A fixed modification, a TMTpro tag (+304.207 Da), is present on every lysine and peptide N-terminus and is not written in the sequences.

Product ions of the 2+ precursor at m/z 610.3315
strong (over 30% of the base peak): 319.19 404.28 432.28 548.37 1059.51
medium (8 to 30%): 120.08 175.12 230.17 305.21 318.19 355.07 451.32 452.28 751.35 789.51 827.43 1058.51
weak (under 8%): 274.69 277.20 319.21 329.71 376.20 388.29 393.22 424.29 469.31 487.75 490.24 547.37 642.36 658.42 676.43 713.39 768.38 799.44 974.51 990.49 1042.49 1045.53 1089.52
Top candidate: FW[Trp->Kynurenin]ANFAR
Reliability: highly likely, 90%
Formula: C52[13C]7H83N13[15N]2O13 | Theoretical neutral mass: 1218.6470 Da | Precursor error: +1.2 ppm | Observed mass: 1218.648 Da | Stretches of unproven order: none
Interpreted peaks: 175.12 is y1; 751.35 is y6-NH3; 827.43 is b4; 120.08 is immonium F; 452.28 is b1; 305.21 is cleaved tag; 713.39 is b3; 768.38 is y6; 490.24 is y4-NH3; 393.22 is y3; 642.36 is b2; 974.51 is b5; 376.20 is y3-NH3; 424.29 is a1; 799.44 is a4

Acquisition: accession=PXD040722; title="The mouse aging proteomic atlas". The sample was sourced from Mus musculus. The protease used was trypsin. Acquired on Orbitrap Fusion Lumos.